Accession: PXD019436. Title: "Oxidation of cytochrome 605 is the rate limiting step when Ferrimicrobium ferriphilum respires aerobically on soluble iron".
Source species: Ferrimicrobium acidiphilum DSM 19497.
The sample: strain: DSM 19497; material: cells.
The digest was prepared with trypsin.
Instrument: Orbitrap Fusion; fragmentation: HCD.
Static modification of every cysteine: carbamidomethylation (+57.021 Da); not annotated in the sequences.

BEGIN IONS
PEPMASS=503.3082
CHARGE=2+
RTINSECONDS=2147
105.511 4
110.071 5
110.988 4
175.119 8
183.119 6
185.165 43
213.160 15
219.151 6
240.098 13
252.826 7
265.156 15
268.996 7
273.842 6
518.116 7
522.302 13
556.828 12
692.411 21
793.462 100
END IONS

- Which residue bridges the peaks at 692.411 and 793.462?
  Taking the difference yields 101.051, in agreement with threonine (T), residue mass 101.048.

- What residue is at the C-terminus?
  Arginine (R).

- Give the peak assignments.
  {"175.119": "y1", "185.165": "a2", "213.160": "b2", "522.302": "y4", "692.411": "y6", "793.462": "y7"}

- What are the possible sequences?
  LVTGLVFTR
Probability: 0.99
Next best: none close

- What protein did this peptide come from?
  Thiol:disulfide interchange protein (FEAC_03460, A0A0D8FYB0), residues 184 to 192.